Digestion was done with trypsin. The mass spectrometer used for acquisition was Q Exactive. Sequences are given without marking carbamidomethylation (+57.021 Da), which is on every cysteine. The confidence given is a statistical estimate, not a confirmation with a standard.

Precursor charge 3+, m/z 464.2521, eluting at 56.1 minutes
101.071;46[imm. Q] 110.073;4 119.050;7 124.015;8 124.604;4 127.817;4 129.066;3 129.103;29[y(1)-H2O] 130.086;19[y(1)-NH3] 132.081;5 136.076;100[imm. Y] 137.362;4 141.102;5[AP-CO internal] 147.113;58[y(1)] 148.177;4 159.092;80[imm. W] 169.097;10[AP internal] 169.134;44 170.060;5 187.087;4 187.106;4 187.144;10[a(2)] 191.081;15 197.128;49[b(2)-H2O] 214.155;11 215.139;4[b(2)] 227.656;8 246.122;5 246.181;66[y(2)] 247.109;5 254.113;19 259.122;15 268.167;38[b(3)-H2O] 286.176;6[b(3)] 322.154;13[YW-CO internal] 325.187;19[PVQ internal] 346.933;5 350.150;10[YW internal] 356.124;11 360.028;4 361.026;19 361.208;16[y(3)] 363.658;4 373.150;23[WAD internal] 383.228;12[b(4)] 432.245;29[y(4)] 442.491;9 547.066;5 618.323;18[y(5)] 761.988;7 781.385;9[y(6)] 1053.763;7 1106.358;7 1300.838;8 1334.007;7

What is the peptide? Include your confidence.
ITAPVQYWADVK (confidence 99%)

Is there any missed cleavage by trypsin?
There are none.

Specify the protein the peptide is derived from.
Glucose/galactose-binding lipoprotein (mglB, A0A0B7GVQ8, Treponema phagedenis), residues 277 to 288 (other genes whose proteins hold it: 2).